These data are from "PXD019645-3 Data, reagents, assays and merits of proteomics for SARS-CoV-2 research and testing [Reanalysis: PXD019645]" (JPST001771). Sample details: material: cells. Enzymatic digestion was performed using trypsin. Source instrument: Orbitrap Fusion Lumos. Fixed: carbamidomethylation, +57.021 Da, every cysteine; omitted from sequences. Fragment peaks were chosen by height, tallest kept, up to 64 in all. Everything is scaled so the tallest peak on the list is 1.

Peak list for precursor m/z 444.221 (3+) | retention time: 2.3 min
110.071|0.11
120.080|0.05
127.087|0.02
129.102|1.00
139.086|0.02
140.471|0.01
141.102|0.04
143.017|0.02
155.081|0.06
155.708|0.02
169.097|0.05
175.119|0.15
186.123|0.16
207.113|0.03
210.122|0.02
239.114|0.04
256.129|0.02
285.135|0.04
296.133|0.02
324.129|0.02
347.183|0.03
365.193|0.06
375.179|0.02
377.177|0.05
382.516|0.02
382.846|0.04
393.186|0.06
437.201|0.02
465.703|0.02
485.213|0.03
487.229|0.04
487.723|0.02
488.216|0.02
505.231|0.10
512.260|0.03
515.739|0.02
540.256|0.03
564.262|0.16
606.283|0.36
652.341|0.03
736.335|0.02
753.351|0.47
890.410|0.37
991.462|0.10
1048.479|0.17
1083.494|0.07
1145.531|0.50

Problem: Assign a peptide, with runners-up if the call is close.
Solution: GKPGTHFTQSDR
Chance of being right: 0.99

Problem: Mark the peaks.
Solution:
immonium H 110.071
immonium F 120.080
internal-PG-CO 127.087
internal-PG 155.081
b2-NH3+ 169.097
y1+ 175.119
b2+ 186.123
internal-TH 239.114
internal-PGT 256.129
internal-HF 285.135
internal-GTH 296.133
y3+ 377.177
y10+++ 382.516
internal-PGTH 393.186
y4-H2O+ 487.229
y8-NH3++ 487.723
y4+ 505.231
y9-H2O++ 515.739
internal-PGTHF 540.256
y10-H2O++ 564.262
y5+ 606.283
y6+ 753.351
y7+ 890.410
y8+ 991.462
y9+ 1048.479
y10+ 1145.531